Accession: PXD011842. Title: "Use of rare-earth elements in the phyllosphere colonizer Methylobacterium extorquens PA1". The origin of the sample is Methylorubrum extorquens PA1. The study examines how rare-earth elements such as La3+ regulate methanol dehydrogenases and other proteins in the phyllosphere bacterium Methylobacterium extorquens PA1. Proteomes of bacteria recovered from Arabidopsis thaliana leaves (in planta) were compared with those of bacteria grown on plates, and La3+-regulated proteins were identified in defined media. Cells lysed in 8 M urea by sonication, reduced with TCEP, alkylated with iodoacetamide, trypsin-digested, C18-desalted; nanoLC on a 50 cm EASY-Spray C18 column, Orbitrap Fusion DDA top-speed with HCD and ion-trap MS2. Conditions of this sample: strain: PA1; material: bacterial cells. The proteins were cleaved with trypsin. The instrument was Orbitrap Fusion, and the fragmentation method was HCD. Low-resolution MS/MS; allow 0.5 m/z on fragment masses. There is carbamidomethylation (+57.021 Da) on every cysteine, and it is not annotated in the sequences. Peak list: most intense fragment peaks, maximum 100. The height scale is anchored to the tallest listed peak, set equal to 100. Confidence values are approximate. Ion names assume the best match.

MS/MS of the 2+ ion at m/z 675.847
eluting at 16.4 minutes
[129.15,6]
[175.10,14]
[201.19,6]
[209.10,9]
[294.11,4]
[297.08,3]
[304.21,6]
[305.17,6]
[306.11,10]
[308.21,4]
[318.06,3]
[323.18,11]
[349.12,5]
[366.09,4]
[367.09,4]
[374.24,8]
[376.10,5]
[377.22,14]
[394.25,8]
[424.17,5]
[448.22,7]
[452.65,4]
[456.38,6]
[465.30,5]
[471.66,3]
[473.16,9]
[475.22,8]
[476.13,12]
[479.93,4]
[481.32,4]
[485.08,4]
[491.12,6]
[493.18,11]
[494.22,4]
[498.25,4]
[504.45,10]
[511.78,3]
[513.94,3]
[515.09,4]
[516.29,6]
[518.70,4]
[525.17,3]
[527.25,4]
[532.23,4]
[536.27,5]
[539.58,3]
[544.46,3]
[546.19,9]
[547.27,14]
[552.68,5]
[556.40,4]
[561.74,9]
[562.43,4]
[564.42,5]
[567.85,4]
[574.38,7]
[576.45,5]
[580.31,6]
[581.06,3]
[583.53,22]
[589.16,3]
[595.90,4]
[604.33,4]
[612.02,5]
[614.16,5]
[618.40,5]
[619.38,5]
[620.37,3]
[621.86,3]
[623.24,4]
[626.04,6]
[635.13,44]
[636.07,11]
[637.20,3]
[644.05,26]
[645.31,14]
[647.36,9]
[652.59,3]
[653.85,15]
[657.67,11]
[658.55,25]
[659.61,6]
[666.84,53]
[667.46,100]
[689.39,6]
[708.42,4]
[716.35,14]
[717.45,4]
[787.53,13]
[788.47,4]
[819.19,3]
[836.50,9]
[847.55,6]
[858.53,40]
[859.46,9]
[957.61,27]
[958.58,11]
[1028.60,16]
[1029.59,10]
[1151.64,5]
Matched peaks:
- 175.10: y1
- 374.24: y4
- 574.38: y6
- 645.31: y7
- 716.35: y8
- 787.53: y9
- 858.53: y10
- 957.61: y11
- 1028.60: y12
- 583.53: y13²⁺
- 323.18: b3
- 493.18: b5
- 564.42: b6
- 635.13: b7
- 306.11: b3-NH3
- 376.10: b4-H2O
- 377.22: b4-NH3
- 475.22: b5-H2O
- 476.13: b5-NH3
- 546.19: b6-H2O
- 547.27: b6-NH3
- 618.40: b7-NH3
- 689.39: b8-NH3
- 465.30: a5
- 536.27: a6
- 666.84: precursor-H2O²⁺
- 494.22: b5 13C
- 636.07: b7 13C
- 717.45: y8 13C
- 788.47: y9 13C
- 859.46: y10 13C
- 958.58: y11 13C
- 1029.59: y12 13C
Rank 1: QGHAVAAAAAEAGAR
Match probability: 99%
Formula: C55H91N21O19 | Explained intensity: 48% | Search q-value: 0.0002 | Order not shown by the fragments: Q1-G2, A10-E11, A12-A14